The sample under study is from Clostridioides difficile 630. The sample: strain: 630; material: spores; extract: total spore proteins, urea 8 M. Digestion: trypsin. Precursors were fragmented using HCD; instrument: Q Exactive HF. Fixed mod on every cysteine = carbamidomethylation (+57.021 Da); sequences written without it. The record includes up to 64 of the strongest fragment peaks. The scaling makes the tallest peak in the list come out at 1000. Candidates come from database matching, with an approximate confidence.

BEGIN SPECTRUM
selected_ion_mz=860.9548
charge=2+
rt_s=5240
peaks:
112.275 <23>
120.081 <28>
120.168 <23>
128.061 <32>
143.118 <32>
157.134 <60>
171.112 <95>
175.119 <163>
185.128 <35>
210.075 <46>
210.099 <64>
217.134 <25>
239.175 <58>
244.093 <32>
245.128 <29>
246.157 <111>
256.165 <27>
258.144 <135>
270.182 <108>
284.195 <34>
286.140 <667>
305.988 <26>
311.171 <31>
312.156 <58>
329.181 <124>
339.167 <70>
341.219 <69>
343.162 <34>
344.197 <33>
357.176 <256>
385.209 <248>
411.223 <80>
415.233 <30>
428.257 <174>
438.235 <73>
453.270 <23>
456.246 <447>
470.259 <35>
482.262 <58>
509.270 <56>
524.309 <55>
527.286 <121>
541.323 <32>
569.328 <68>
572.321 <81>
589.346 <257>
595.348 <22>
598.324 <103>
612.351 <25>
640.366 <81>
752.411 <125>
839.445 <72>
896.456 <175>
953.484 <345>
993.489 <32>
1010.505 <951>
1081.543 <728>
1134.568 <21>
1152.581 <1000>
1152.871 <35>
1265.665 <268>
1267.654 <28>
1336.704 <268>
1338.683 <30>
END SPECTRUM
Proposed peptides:
#1 DGLVAIAAGGGSYPFVAR 0.99
PTMs: none
Calculated monoisotopic mass: 1719.8944 Da
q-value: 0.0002
Protein match: GTP cyclohydrolase 1 type 2 homolog (CD630_06720, Q189L6)
Taxon: Clostridioides difficile
Peaks accounted for:
1152.581,y12
1010.505,y10
1081.543,y11
286.140,b3
456.246,b5
953.484,y9
1336.704,y14
1265.665,y13
589.346,y5
385.209,b4
896.456,y8
175.119,y1
258.144,a3
752.411,y6
246.157,y2
270.182,int(GLV)
171.112,int(GL)
572.321,y5-NH3
640.366,b7
438.235,b5-H2O
839.445,y7
341.219,int(GLVA)
569.328,b6
157.134,int(AI-CO)
185.128,int(AI)
284.195,int(LVA)
344.197,int(PFV)
143.118,int(GL-CO)
993.489,y10-NH3
415.233,int(PFVA)
245.128,int(PF)
120.081,imm(F)
256.165,int(AIA)
217.134,int(PF-CO)
1134.568,y12-H2O